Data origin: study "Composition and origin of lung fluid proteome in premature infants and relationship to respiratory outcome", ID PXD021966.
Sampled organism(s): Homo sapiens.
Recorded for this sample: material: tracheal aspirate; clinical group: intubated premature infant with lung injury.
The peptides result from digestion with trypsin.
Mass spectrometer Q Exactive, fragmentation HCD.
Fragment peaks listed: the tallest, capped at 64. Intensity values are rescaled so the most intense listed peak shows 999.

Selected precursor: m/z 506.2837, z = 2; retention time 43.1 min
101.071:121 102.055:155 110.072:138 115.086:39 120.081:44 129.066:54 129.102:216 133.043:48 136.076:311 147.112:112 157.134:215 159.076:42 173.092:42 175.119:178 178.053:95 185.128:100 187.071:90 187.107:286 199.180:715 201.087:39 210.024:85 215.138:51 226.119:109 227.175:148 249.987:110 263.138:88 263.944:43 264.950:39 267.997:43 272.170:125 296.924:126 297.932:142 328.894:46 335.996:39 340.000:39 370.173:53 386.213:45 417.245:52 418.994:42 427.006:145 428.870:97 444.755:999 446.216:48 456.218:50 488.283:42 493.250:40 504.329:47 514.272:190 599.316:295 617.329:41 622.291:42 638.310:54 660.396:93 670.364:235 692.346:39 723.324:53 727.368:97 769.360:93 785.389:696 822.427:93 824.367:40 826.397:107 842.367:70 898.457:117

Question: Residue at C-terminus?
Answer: R (arginine).

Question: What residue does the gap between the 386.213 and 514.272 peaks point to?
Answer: The gap equals 128.059 and corresponds to glutamine (Q), which has a residue mass of 128.059.

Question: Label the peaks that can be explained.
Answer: 101.071 = Q immonium; 175.119 = y1; 199.180 = a2; 227.175 = b2; 272.170 = y2; 386.213 = y3; 514.272 = y4; 670.364 = y6; 785.389 = y7

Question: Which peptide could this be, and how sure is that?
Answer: LLDGVQNPR (prob. 0.99)

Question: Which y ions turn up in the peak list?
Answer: y1, y2, y3, y4, y6 and y7.

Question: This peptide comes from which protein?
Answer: Complement C3 (C3, P01024), residues 307 to 315.

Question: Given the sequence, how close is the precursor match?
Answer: The calculated m/z equals 506.2827; accordingly, the error equals +1.9 ppm.

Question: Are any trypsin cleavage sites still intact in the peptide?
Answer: Missed sites: 0.